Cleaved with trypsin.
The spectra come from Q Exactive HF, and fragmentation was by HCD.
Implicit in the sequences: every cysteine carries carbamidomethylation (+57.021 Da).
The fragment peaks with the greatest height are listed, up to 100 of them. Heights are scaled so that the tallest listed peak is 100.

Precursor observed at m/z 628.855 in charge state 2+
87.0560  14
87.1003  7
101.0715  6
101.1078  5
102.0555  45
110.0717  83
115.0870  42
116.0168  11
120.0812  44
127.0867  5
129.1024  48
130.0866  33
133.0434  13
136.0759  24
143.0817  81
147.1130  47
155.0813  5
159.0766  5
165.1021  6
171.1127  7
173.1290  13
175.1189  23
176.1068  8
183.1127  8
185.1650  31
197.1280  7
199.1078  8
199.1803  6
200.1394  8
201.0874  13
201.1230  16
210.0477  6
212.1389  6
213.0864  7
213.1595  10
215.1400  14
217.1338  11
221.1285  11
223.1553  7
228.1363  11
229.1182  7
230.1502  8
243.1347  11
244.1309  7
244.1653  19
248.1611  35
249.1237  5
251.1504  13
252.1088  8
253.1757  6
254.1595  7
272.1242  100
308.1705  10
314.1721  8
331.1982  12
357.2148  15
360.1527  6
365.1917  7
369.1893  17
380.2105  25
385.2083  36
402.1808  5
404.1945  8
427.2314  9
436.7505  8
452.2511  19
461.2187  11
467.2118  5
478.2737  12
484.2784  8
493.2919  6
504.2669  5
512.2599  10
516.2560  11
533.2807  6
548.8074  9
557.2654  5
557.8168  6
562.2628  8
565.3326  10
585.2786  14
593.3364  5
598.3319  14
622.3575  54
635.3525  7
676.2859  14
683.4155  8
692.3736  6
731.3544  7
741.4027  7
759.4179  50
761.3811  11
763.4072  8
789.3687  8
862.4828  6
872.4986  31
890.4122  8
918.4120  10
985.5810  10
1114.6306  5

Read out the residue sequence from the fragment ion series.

The precursor's neutral mass is 1255.695 Da, given m/z 628.855 and charge 2+.

y ladder, read from the C-terminal end, beginning with water plus a proton (19.018):
y1 147.1130: +128.0952 = K
y2 248.1611: +101.0481 = T
y4 452.2511: +204.0900 = a gap that may be F + G (this step gives no order)
y5 565.3326: +113.0815 = L/I
y6 622.3575: +57.0249 = G
y7 759.4179: +137.0604 = H
y8 872.4986: +113.0807 = L/I
y9 985.5810: +113.0824 = L/I
y10 1114.6306: +129.0496 = E
Whole peptide (MH+) minus the last y ion: 142.07 = tentatively A + A

b ions read from the N-terminal end; the starting point is a proton (1.007):
b2 143.0817: +142.0744 = tentatively A + A
b3 272.1242: +129.0425 = E
b4 385.2083: +113.0841 = L/I
b6 635.3525: +250.1442 = a gap that may be H + L/I (this step gives no order)
b7 692.3736: +57.0211 = G
b9 862.4828: +170.1092 = a gap that may be A + V, or G + L/I (this step gives no order)
Step from the last b ion to MH+ less water: 376.21 = residues not identified by this step

From b 862.4828, y 452.2511 and the neutral mass: 57.02 = G
From b 862.4828, y 248.1611 and the neutral mass: 147.07 = F

Together the steps give (142.0744 Da)ELLHGLGFTK, with each open stretch written as its mass. L stands for leucine or isoleucine, which have the same mass.

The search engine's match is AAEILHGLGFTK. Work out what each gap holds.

- AA: calculated 142.074, observed 142.0744
Total: 1255.692 Da calculated, 1255.695 Da from the precursor.

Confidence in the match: confident
Fragment matches: 147.1130 y1 | 248.1611 y2 | 452.2511 y4 | 565.3326 y5 | 622.3575 y6 | 759.4179 y7 | 380.2105 y7++ | 872.4986 y8 | 436.7505 y8++ | 985.5810 y9 | 493.2919 y9++ | 1114.6306 y10 | 557.8168 y10++ | 593.3364 y11++ | 143.0817 b2 | 272.1242 b3 | 385.2083 b4 | 635.3525 b6 | 692.3736 b7 | 862.4828 b9 | 129.1024 y1-H2O | 130.0866 y1-NH3 | 230.1502 y2-H2O | 741.4027 y7-H2O | 548.8074 y10-H2O++ | 115.0870 a2 | 244.1309 a3 | 357.2148 a4 | 171.1127 GL internal | 201.0874 AE internal | 215.1400 EI-CO internal | 221.1285 FT-CO internal | 223.1553 LH-CO internal | 228.1363 GLG internal | 243.1347 EI internal | 249.1237 FT internal | 251.1504 LH internal | 308.1705 LHG internal | 314.1721 AEI internal | 365.1917 HGLG internal | 101.1078 imm(K) | 102.0555 imm(E) | 110.0717 imm(H) | 120.0812 imm(F)